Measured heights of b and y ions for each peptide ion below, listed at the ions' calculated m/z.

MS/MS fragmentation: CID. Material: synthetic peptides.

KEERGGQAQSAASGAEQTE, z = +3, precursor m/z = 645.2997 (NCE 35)
194.10=1 b3(2+)
249.11=9 y2
258.14=1 b2
272.15=1 b4(2+)
300.66=1 b5(2+)
329.17=1 b6(2+)
377.17=2 y3
387.19=1 b3
393.20=1 b7(2+)
428.72=2 b8(2+)
492.75=7 b9(2+)
506.21=1 y4
536.26=3 b10(2+)
543.29=1 b4
571.78=13 b11(2+)
577.25=1 y5
600.31=1 b5
607.30=12 b12(2+)
650.82=3 b13(2+)
657.33=1 b6
679.33=2 b14(2+)
714.84=22 b15(2+)
721.30=4 y7
774.36=3 y16(2+)
779.37=44 b16(2+)
785.39=1 b7
792.34=2 y8
843.40=100 b17(2+)
856.43=1 b8
863.37=1 y9
893.92=61 b18(2+)
903.40=1 y18(2+)
950.41=2 y10
984.49=1 b9
1071.52=1 b10
1078.46=1 y11
1142.55=1 b11
1149.50=1 y12
1213.59=1 b12
1300.62=1 b13
1391.60=1 y15
1428.68=1 b15

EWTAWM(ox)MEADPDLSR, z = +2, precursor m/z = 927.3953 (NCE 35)
262.15=2 y2
316.13=1 b2
375.24=10 y3
387.19=1 y7(2+)
417.18=2 b3
451.71=1 y8(2+)
488.21=3 b4
490.26=3 y4
517.23=1 y9(2+)
587.31=100 y5
590.75=1 y10(2+)
674.29=8 b5
683.79=15 y11(2+)
702.34=50 y6
719.31=2 y12(2+)
769.83=21 y13(2+)
773.38=34 y7
821.33=12 b6
862.87=3 y14(2+)
902.42=27 y8
952.37=9 b7
1033.46=37 y9
1081.41=11 b8
1152.45=19 b9
1180.50=43 y10
1267.48=38 b10
1364.53=1 b11
1366.58=27 y11
1437.61=9 y12
1479.56=3 b12
1538.66=7 y13
1592.64=6 b13
1679.67=3 b14

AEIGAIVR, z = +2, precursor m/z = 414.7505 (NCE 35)
175.12=3 y1
201.09=54 b2
229.66=1 y4(2+)
258.17=1 y5(2+)
274.19=6 y2
314.17=49 b3
314.71=49 y6(2+)
371.19=6 b4
379.23=3 y7(2+)
387.27=14 y3
442.23=8 b5
458.31=9 y4
515.33=74 y5
555.31=5 b6
628.41=100 y6
654.38=3 b7
757.46=1 y7

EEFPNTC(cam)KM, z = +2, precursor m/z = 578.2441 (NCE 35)
259.09=9 b2
270.12=1 y4(2+)
278.15=8 y2
327.14=1 y5(2+)
375.67=100 y6(2+)
406.16=17 b3
438.18=14 y3
449.20=42 y7(2+)
503.21=3 b4
503.72=3 b8(2+)
513.72=6 y8(2+)
539.23=11 y4
617.26=1 b5
653.27=7 y5
718.30=2 b6
750.33=68 y6
878.33=4 b7
897.40=19 y7
1006.43=3 b8
1026.44=1 y8

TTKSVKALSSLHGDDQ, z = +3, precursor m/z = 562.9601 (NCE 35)
203.10=6 b2
259.15=1 b5(2+)
262.10=10 y2
286.11=1 y5(2+)
323.20=2 b6(2+)
331.20=2 b3
358.72=6 b7(2+)
377.13=1 y3
386.17=1 y7(2+)
415.26=8 b8(2+)
418.23=5 b4
429.68=2 y8(2+)
434.15=8 y4
458.78=2 b9(2+)
486.23=4 y9(2+)
502.29=4 b10(2+)
517.30=10 b5
521.74=3 y10(2+)
558.83=1 b11(2+)
571.21=7 y5
585.79=5 y11(2+)
627.36=44 b12(2+)
635.33=4 y12(2+)
645.39=11 b6
655.88=7 b13(2+)
678.84=43 y13(2+)
684.29=6 y6
713.39=48 b14(2+)
716.43=5 b7
742.89=67 y14(2+)
770.90=98 b15(2+)
771.33=100 y7
793.41=3 y15(2+)
829.51=3 b8
858.36=34 y8
916.55=1 b9
971.44=7 y9
1003.58=1 b10
1042.48=6 y10
1116.66=2 b11
1170.57=1 y11
1253.72=1 b12
1356.68=1 y13

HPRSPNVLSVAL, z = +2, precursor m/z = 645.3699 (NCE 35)
203.14=1 y2
235.12=4 b2
302.21=1 y3
345.18=1 b6(2+)
389.24=2 y4
391.22=1 b3
394.71=4 b7(2+)
451.25=10 b8(2+)
478.25=2 b4
494.77=20 b9(2+)
502.32=2 y5
528.31=1 y10(2+)
544.30=43 b10(2+)
575.30=1 b5
576.84=9 y11(2+)
579.82=100 b11(2+)
601.39=5 y6
689.35=1 b6
788.42=6 b7
812.49=1 y8
899.52=1 y9
901.50=8 b8
988.53=2 b9
1055.62=4 y10
1087.60=2 b10
1152.67=4 y11
1158.64=1 b11

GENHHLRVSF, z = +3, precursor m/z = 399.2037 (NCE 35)
166.09=14 y1
187.07=17 b2
219.59=1 b4(2+)
253.12=6 y2
288.12=15 b5(2+)
301.11=1 b3
311.19=2 y5(2+)
344.66=16 b6(2+)
352.19=1 y3
422.71=14 b7(2+)
438.17=2 b4
448.25=17 y7(2+)
472.25=8 b8(2+)
505.27=100 y8(2+)
508.29=10 y4
515.76=42 b9(2+)
569.79=1 y9(2+)
575.23=8 b5
621.37=16 y5
688.32=1 b6
758.43=13 y6
844.42=1 b7
895.49=1 y7

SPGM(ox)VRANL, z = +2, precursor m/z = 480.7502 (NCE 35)
185.09=10 b2
237.15=1 y4(2+)
242.11=8 b3
246.14=2 y2
317.18=3 y3
358.18=2 b7(2+)
360.20=2 y6(2+)
389.15=29 b4
415.20=58 b8(2+)
437.23=100 y8(2+)
473.28=24 y4
488.22=3 b5
572.35=38 y5
644.32=8 b6
715.36=6 b7
719.39=17 y6
776.41=41 y7
829.40=4 b8
873.46=2 y8

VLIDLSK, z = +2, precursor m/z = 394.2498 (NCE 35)
147.11=1 y1
213.16=32 b2
234.14=1 y2
288.17=1 y5(2+)
326.24=2 b3
344.72=1 y6(2+)
347.23=1 y3
441.27=1 b4
462.26=6 y4
554.35=1 b5
575.34=100 y5
641.39=1 b6
688.42=7 y6

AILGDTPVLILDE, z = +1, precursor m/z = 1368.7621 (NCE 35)
470.26=1 b5
489.26=1 y4
571.31=4 b6
602.34=2 y5
668.36=1 b7
701.41=1 y6
767.43=17 b8
798.46=31 y7
880.51=46 b9
899.51=10 y8
993.60=100 b10
1014.54=1 y9
1071.56=9 y10
1106.68=47 b11
1184.64=20 y11
1221.71=37 b12
1297.72=1 y12

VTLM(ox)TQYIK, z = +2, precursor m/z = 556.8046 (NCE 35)
201.12=12 b2
260.20=6 y2
276.16=1 y4(2+)
314.21=1 b3
400.20=1 y6(2+)
423.26=17 y3
456.75=100 y7(2+)
461.24=12 b4
507.27=32 y8(2+)
551.32=2 y4
562.29=1 b5
652.37=32 y5
690.35=5 b6
799.40=38 y6
853.41=5 b7
912.49=61 y7
966.50=15 b8
1013.53=10 y8

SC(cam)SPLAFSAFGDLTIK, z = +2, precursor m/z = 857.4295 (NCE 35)
248.07=2 b2
260.20=2 y2
335.10=10 b3
361.24=9 y3
432.15=1 b4
474.33=10 y4
476.26=1 y9(2+)
545.24=8 b5
549.80=1 y10(2+)
585.31=2 y11(2+)
589.36=8 y5
616.28=18 b6
641.86=1 y12(2+)
646.38=35 y6
690.38=30 y13(2+)
733.90=21 y14(2+)
763.34=28 b7
793.45=42 y7
813.91=3 y15(2+)
850.38=1 b8
864.48=21 y8
921.41=11 b9
951.51=100 y9
1068.48=12 b10
1098.58=94 y10
1125.50=3 b11
1169.62=43 y11
1240.53=6 b12
1282.70=4 y12
1353.61=6 b13
1379.76=46 y13
1454.66=3 b14
1466.79=18 y14
1567.75=5 b15
1626.82=1 y15

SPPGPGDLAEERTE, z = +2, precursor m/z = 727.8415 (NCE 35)
249.11=1 y2
282.14=1 b3
339.17=2 b4
405.21=3 y3
424.21=4 y7(2+)
436.22=1 b5
493.24=1 b6
510.24=1 y9(2+)
534.25=7 y4
558.76=6 y10(2+)
587.27=2 y11(2+)
603.79=3 b12(2+)
608.27=4 b7
635.80=100 y12(2+)
654.31=4 b13(2+)
663.29=5 y5
684.33=30 y13(2+)
721.35=1 b8
734.33=3 y6
792.39=1 b9
847.42=12 y7
921.43=3 b10
962.44=2 y8
1019.46=1 y9
1050.47=2 b11
1116.52=10 y10
1173.54=10 y11
1206.57=1 b12
1270.59=32 y12

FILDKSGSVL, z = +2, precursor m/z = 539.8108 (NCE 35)
231.17=1 y2
261.16=32 b2
309.19=1 b5(2+)
318.20=1 y3
352.70=1 b6(2+)
353.19=1 y7(2+)
374.24=5 b3
375.22=1 y4
381.21=1 b7(2+)
409.73=3 y8(2+)
424.73=1 b8(2+)
462.26=3 y5
466.28=2 y9(2+)
474.26=13 b9(2+)
489.27=3 b4
590.35=3 y6
617.37=2 b5
704.40=1 b6
705.38=17 y7
761.42=1 b7
818.46=100 y8
848.45=3 b8
931.55=1 y9
947.52=8 b9